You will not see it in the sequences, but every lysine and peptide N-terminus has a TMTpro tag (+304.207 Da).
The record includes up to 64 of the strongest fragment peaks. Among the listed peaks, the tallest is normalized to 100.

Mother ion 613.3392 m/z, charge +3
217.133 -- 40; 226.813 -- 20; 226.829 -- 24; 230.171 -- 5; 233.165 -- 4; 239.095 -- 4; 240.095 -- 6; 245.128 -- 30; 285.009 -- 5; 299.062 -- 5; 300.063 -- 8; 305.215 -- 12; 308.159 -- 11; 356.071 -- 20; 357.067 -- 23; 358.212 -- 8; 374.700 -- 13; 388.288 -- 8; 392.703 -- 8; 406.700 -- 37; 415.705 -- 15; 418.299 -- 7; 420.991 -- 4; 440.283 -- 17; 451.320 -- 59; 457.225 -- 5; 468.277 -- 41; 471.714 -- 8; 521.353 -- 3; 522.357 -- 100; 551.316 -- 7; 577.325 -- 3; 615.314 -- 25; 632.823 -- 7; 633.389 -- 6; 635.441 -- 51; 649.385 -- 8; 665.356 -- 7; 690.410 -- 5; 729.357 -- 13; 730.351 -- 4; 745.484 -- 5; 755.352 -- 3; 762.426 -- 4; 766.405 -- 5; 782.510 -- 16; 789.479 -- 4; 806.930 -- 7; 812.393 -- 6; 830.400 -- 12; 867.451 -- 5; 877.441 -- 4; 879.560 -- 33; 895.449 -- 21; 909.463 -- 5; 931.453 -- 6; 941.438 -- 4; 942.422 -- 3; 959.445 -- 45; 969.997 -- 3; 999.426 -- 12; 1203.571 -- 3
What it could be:
1. YM[Oxidation]NTEPFLAK: 99%
Modifications: oxidation on M2
Calculated mass: 1836.9941 Da
Backbone bonds with an ion: 9 of 9
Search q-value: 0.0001
Species: Bdellovibrio bacteriovorus
Order taken from the database: none
Peak labels: y2 522.36, y1 451.32, y3 635.44, b5 959.45, b1 468.28, internal-PF-CO 217.13, y5 879.56, internal-PF 245.13, b2 615.31, b5-CH4SO 895.45, y5++ 440.28, y4 782.51, b3 729.36, tag ion 305.22, b4 830.40, internal-PFL 358.21, b3-CH4SO 665.36, b2-CH4SO 551.32, b4-H2O 812.39, a5 931.45, b4-CH4SO 766.41, b5-H2O 941.44, b7 1203.57, b5-NH3 942.42

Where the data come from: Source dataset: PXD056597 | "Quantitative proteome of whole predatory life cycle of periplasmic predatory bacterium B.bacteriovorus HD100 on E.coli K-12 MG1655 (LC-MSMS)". The sample under study is from Bdellovibrio bacteriovorus HD100. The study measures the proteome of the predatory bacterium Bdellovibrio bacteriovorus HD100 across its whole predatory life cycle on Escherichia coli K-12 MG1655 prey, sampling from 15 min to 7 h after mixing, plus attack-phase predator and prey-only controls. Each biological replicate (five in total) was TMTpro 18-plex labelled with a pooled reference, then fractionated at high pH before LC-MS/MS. Conditions of this sample: strain: HD100 and K-12 MG1655; material: cell pellet; genotype: wild type; medium: Ca/HEPES buffer. Digestion enzyme: trypsin. Recorded on Orbitrap Fusion Lumos.